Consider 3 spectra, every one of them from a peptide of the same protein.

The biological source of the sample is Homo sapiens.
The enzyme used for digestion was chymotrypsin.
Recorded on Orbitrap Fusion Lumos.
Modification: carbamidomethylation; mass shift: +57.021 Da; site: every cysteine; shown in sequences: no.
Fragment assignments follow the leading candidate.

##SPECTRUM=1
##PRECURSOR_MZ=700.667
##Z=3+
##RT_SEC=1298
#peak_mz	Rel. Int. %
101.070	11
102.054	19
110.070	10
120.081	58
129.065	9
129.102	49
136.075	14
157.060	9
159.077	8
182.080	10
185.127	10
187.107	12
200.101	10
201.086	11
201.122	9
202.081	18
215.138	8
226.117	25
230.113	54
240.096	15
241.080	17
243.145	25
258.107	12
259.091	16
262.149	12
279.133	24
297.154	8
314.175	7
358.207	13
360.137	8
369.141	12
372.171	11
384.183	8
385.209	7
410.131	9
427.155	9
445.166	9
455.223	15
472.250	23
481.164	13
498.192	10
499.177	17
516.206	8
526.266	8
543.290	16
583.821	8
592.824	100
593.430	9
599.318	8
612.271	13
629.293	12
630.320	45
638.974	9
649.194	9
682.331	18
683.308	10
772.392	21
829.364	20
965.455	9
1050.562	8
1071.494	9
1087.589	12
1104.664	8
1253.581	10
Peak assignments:
m/z 230.113: y2 +PN
m/z 358.207: y3 +K
m/z 472.250: y4 +N
m/z 543.290: y5 +A
m/z 630.320: y6 +S
m/z 772.392: y8 +AA
m/z 202.081: b2 +SN
m/z 445.166: b5 +DGA
m/z 516.206: b6 +A
m/z 629.293: b7 +L
m/z 829.364: b9 +AE
m/z 1071.494: b11 +LE
m/z 455.223: y4-NH3
m/z 526.266: y5-NH3
m/z 427.155: b5-H2O
m/z 498.192: b6-H2O
m/z 499.177: b6-NH3
m/z 200.101: GAA internal
m/z 385.209: ALAE internal
m/z 101.070: imm. Q
m/z 102.054: imm. E
Candidate: SNDGAALAELEEQAASANKPN (high, 99%)

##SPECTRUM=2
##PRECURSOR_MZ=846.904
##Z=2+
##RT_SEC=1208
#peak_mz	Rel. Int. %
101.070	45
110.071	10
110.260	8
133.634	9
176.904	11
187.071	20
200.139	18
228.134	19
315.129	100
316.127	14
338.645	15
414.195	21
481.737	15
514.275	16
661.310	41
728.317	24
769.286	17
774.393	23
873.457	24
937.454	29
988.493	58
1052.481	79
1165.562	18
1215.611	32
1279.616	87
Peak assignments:
m/z 514.275: y4
m/z 661.310: y5 +M[Oxidation]
m/z 774.393: y6 +L
m/z 937.454: y7 +Y
m/z 1052.481: y8 +D
m/z 1165.562: y9 +I
m/z 1279.616: y10 +N
m/z 187.071: b2 +AD
m/z 315.129: b3 +Q
m/z 414.195: b4 +V
m/z 873.457: y7-CH4SO
m/z 1215.611: y10-CH4SO
m/z 200.139: QV-CO internal
m/z 228.134: QV internal
m/z 101.070: imm. Q
Candidate: ADQVNIDYLM[Oxidation]NRPQ (high, 98%)

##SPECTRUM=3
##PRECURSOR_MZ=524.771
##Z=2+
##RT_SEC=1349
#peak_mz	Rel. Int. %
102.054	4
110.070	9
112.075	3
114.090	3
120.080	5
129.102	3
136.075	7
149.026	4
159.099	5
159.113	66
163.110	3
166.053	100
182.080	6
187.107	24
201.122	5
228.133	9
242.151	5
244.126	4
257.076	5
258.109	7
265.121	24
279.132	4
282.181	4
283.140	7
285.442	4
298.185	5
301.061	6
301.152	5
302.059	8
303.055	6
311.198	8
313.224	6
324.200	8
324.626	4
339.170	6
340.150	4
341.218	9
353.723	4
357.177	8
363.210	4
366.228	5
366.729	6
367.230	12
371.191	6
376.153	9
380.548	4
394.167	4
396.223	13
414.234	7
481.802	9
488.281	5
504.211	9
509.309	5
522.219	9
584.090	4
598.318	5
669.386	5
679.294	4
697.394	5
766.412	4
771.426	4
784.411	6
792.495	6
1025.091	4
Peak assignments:
m/z 166.053: y1 +M[Oxidation]
m/z 265.121: y2 +V
m/z 394.167: y3 +E
m/z 522.219: y4 +Q
m/z 187.107: b2 +SV
m/z 244.126: b3 +G
m/z 301.152: b4 +G
m/z 414.234: b5 +L
m/z 784.411: b8 +LQE
m/z 201.122: y2-CH4SO
m/z 376.153: y3-H2O
m/z 504.211: y4-H2O
m/z 283.140: b4-H2O
m/z 396.223: b5-H2O
m/z 509.309: b6-H2O
m/z 766.412: b8-H2O
m/z 159.113: a2
m/z 228.133: GGL internal
m/z 242.151: LQ internal
m/z 258.109: QE internal
m/z 341.218: GGLL internal
m/z 357.177: QEV internal
m/z 371.191: LQE internal
m/z 102.054: imm. E
Candidate: SVGGLLQEVM[Oxidation] (high, 99%)

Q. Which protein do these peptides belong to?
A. A-kinase anchor protein 4 (AKAP4, Q5JQC9).

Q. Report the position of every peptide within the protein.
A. ADQVNIDYLMNRPQ (160-173), SNDGAALAELEEQAASANKPN (715-735), SVGGLLQEVM (817-826).

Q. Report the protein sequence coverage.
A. They cover 45 of 854 residues (5%).